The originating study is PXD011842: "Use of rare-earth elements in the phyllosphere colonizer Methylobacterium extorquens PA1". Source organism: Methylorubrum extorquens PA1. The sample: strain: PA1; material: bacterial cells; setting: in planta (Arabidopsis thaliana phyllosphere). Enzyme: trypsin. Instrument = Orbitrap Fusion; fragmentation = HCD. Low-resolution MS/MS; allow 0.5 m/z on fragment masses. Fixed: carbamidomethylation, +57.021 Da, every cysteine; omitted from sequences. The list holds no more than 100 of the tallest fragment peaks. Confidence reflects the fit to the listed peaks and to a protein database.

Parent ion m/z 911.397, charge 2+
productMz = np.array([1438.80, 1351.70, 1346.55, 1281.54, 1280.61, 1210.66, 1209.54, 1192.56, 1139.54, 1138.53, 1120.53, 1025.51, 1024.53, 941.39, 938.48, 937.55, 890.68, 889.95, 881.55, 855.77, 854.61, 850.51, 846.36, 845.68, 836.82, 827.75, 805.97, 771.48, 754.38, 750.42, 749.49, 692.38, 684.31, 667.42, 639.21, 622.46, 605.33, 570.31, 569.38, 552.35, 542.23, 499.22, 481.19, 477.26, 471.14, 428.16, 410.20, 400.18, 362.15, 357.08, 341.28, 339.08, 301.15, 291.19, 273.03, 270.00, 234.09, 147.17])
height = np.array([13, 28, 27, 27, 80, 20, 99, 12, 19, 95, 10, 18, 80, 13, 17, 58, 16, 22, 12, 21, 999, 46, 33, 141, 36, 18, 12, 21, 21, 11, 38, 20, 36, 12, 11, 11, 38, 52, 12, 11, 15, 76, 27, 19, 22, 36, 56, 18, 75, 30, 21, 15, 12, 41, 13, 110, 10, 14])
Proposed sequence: (carb)-APGDSAAANSSTGSGADAGSK [moderate, 75%]
Neutral mass: 1820.779 Da
Peak assignments: 147.17: y1, 291.19: y3, 362.15: y4, 471.14: b5, 477.26: y5, 605.33: y7, 684.31: b8, 692.38: y8, 749.49: y9, 750.42: y9 M+1, 845.68: y20-H2O^2, 850.51: y10, 854.61: y20^2, 937.55: y11, 938.48: y11 M+1, 1024.53: y12, 1025.51: y12 M+1, 1138.53: y13, 1139.54: y13 M+1, 1209.54: y14, 1210.66: y14 M+1, 1280.61: y15, 1281.54: y15 M+1, 1351.70: y16